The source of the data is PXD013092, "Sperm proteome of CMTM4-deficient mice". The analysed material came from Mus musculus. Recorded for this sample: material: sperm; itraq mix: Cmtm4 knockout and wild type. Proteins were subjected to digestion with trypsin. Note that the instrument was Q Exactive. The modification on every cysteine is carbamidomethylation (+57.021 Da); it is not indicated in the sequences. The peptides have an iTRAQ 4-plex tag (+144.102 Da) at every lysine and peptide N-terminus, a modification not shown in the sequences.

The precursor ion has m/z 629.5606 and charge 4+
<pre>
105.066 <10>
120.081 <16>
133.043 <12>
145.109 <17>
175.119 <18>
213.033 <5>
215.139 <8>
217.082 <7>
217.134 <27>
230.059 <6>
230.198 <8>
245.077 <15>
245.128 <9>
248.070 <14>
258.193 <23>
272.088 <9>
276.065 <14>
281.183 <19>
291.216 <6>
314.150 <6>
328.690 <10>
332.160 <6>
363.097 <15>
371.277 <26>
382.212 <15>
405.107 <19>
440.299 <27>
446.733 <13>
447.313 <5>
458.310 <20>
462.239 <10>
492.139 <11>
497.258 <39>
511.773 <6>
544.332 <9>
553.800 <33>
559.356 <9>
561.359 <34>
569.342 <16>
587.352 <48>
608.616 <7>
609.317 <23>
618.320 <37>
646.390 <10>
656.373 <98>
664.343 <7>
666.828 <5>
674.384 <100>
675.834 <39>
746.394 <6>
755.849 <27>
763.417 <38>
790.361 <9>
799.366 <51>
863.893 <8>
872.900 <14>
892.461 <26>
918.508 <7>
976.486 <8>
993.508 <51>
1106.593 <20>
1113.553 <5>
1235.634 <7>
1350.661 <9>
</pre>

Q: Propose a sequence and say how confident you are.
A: LLSESPFSCDELTESDNKR
How sure: confident
Also possible: n/a

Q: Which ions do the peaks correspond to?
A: 120.081 immonium F | 133.043 immonium C(cam) | 145.109 tag ion | 175.119 y1 | 215.139 int(LT) | 217.082 int(SE) | 217.134 int(PF-CO) | 230.059 int(SC-H2O) | 230.198 a1 | 245.077 int(DE) | 245.128 int(PF) | 248.070 int(SC) | 258.193 b1 | 276.065 int(CD) | 281.183 y3++ | 314.150 int(SPF-H2O) | 332.160 int(SPF) | 363.097 int(SCD) | 371.277 b2 | 382.212 y5++ | 405.107 int(CDE) | 440.299 b3-H2O | 446.733 y6++ | 447.313 y2 | 458.310 b3 | 492.139 int(SCDE) | 497.258 y7++ | 544.332 y3-NH3 | 553.800 y8++ | 559.356 a4 | 561.359 y3 | 569.342 b4-H2O | 587.352 b4 | 609.317 y9-H2O++ | 618.320 y9++ | 646.390 a5 | 656.373 b5-H2O | 666.828 y10-H2O++ | 674.384 b5 | 675.834 y10++ | 746.394 y5-NH3 | 755.849 y11++ | 763.417 y5 | 790.361 y12-H2O++ | 799.366 y12++ | 863.893 y13-H2O++ | 872.900 y13++ | 892.461 y6 | 918.508 b7 | 976.486 y7-NH3 | 993.508 y7 | 1106.593 y8 | 1235.634 y9 | 1350.661 y10

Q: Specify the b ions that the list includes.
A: b1, b2, b3, b4, b5 and b7.

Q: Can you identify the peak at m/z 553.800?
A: m/z 553.800 = y8++; the last 8 residues (LTESDNKR), charge 2+.

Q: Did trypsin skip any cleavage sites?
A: After K18; 1 in total.

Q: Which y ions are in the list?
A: y1, y2, y3, y5, y6, y7, y8, y9, y10, y11, y12 and y13.